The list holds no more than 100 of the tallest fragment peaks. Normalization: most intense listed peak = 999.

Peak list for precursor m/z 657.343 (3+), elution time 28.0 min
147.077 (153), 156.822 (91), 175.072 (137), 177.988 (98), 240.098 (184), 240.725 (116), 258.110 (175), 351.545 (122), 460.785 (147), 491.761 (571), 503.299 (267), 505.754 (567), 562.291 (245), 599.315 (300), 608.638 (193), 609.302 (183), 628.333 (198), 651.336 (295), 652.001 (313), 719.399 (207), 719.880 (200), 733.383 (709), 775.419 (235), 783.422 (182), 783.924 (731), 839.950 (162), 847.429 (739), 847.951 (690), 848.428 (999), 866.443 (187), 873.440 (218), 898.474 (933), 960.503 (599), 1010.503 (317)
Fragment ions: y15^2 at 898.474, y7 at 847.429, y6 at 733.383, y14^2 at 847.951, y8 at 960.503, b9^2 at 505.754, b9 at 1010.503, y15^3 at 599.315, precursor-H2O^3 at 651.336, y4 at 503.299, b10^2 at 562.291, b8 at 873.440, y12^2 at 719.399, y16^3 at 628.333, y13^2 at 783.422, b3-H2O at 258.110, a2 at 147.077, b2 at 175.072
Candidate: SSTEQIRAHLNTEAREK (0.99)
Mods: none
Formula: C80H136N28O30
Theoretical neutral mass: 1968.9977 Da
From protein: Autism susceptibility gene 2 protein (AUTS2, Q8WXX7)
Location: 871-887
Organism: Homo sapiens
Observed mass: 1969.007 Da

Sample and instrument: The biological source of the sample is Homo sapiens. Conditions of this sample: strain: U2OS; extract: His10-SUMO-2 conjugate purification (denaturing). Enzyme: trypsin. Frag. method: HCD.